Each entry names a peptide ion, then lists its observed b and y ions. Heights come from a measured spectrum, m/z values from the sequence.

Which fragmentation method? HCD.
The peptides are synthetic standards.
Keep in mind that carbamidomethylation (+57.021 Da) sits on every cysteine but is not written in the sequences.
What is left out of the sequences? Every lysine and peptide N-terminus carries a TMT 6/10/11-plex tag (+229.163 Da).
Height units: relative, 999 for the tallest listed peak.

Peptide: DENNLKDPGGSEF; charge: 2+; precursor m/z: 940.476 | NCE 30
345.20 80 b1
474.24 40 b2
586.84 70 b6++
588.28 20 b3
593.26 170 y6
644.35 999 b7++
702.33 30 b4
708.28 10 y7
721.39 30 b9++
749.90 30 b10++
793.41 30 b11++
815.41 30 b5
857.94 70 b12++
1065.54 20 y8
1172.67 10 b6
1287.69 80 b7

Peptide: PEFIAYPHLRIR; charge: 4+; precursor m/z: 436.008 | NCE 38
175.12 180 y1
264.50 10 y6+++
279.20 10 y4++
288.20 50 y2
327.22 20 b1
347.73 160 y5++
396.25 879 y6++
444.30 20 y3
456.27 999 b2
477.79 220 y7++
513.30 729 y8++
557.39 40 y4
569.85 120 y9++
603.33 629 b3
643.38 10 y10++
694.45 50 y5
716.42 70 b4
787.46 40 b5
791.50 80 y6

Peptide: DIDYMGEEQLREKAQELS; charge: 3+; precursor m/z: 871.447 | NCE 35
106.05 20 y1
219.13 40 y2
345.20 609 b1
458.28 160 b2
573.31 999 b3
595.34 30 y8++
651.88 40 y9++
715.91 170 y10++
736.37 320 b4
780.43 250 y11++
790.38 80 b11++
854.91 60 b12++
867.41 260 b5
873.47 130 y13++
904.53 70 y6
924.43 140 b6
938.99 90 y14++
1020.52 509 y15++
1033.57 50 y7
1053.48 200 b7
1069.05 30 b14++
1078.03 120 y16++
1134.57 170 y17++
1182.52 130 b8
1197.60 30 b16++
1310.58 50 b9

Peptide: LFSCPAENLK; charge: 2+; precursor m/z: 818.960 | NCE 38
343.25 999 b1
376.28 719 y1
489.36 280 y2
490.32 509 b2
530.79 20 y7++
577.35 420 b3
603.40 400 y3
732.45 230 y4
737.39 490 b4
803.48 100 y5
834.44 30 b5
900.54 789 y6
905.48 140 b6
1034.52 170 b7
1060.57 170 y7
1147.60 240 y8
1148.56 270 b8
1261.64 90 b9
1294.67 190 y9

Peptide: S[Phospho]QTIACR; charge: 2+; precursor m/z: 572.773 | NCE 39
175.12 999 y1
335.15 160 y2
397.17 170 b1
406.19 390 y3
519.27 230 y4
620.32 280 y5
626.27 50 b3
739.36 40 b4
748.38 280 y6
810.40 130 b5

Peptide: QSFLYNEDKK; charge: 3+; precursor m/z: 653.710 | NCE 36
120.08 32 imm. F
358.23 444 b1
367.27 999 y2++
376.28 238 y1
424.78 190 y3++
445.26 238 b2
489.31 79 y4++
546.33 143 y5++
592.33 301 b3
627.86 206 y6++
684.40 159 y7++
705.41 349 b4
733.53 159 y2
757.93 143 y8++
792.43 95 b9++
801.45 571 y9++
848.56 79 y3
868.48 159 b5
977.60 63 y4
982.52 95 b6
1091.65 127 y5
1111.56 79 b7
1226.59 365 b8
1254.71 127 y6
1367.79 48 y7
1601.89 32 y9

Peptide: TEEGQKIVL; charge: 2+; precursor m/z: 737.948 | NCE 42
231.17 110 y2
331.22 340 b1
460.26 410 b2
566.32 999 b6++
589.30 390 b3
622.87 410 b7++
646.32 190 b4
672.40 220 b8++
701.51 130 y4
774.38 400 b5
829.57 30 y5
886.59 110 y6
1015.63 70 y7
1144.68 60 y8

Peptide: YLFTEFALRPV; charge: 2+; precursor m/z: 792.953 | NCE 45
215.14 669 y2
371.24 70 y3
393.23 999 b1
506.32 749 b2
653.39 509 b3
702.43 280 y6
754.43 340 b4
831.47 70 y7
883.48 789 b5
932.52 90 y8
1030.54 300 b6
1101.58 110 b7
1192.67 100 y10

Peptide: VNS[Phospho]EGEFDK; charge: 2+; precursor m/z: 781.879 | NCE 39
329.24 370 b1
376.28 999 y1
443.28 270 b2
491.30 150 y2
638.37 170 y3
767.41 40 y4
824.44 130 y5
953.48 50 y6